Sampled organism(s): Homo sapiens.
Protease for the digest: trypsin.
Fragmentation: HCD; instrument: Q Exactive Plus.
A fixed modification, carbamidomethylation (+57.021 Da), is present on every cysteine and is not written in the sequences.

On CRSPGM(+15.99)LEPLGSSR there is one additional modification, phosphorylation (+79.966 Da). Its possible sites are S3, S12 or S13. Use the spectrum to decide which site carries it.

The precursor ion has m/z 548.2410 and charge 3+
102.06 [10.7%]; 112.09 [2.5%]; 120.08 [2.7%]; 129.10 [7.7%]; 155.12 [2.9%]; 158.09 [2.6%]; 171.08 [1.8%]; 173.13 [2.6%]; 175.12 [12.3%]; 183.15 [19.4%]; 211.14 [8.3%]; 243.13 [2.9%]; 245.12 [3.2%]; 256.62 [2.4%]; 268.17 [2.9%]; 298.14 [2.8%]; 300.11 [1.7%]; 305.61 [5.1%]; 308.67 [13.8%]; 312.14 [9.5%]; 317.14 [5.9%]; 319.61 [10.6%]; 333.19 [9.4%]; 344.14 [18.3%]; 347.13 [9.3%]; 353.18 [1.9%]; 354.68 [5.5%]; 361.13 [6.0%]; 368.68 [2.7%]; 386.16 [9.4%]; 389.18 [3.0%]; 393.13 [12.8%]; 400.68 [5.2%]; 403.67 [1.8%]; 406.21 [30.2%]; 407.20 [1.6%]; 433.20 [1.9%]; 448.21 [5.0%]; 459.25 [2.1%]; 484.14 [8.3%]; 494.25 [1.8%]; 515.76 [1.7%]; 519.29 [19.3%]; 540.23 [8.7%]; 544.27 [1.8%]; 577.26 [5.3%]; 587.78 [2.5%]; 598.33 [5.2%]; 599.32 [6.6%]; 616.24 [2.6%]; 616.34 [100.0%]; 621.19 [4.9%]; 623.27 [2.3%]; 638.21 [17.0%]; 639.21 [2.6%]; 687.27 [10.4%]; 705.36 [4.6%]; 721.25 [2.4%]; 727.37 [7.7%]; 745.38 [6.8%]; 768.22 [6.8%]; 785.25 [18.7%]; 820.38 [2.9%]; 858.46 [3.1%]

The site is S3, and the peptide is written CRS(+79.97)PGM(+15.99)LEPLGSSR. The fragment evidence, y4 at 406.21, y5 at 519.29 and y6 at 616.34, agrees with S3 but not with S12. A modification at S3 accounts for y4 at 406.21, y5 at 519.29 and y6 at 616.34, whereas one at S13 does not.

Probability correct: 0.99
Explained peaks: 175.12 [y1]; 406.21 [y4]; 519.29 [y5]; 616.34 [y6]; 308.67 [y6++]; 745.38 [y7]; 317.14 [b2]; 484.14 [b3]; 638.21 [b5]; 319.61 [b5++]; 785.25 [b6]; 393.13 [b6++]; 158.09 [y1-NH3]; 245.12 [y2-NH3]; 389.18 [y4-NH3]; 598.33 [y6-H2O]; 599.32 [y6-NH3]; 727.37 [y7-H2O]; 494.25 [y9-H2O++]; 300.11 [b2-NH3]; 386.16 [b3-H3PO4]; 540.23 [b5-H3PO4]; 621.19 [b5-NH3]; 687.27 [b6-H3PO4]; 721.25 [b6-CH4SO]; 768.22 [b6-NH3]; 344.14 [b6-H3PO4++]; 400.68 [b7-H3PO4++]; 183.15 [internal PL-CO]; 211.14 [internal PL]; 243.13 [internal LE]; 268.17 [internal PLG]; 102.06 [Imm-E]; 112.09 [Imm-R-NH3]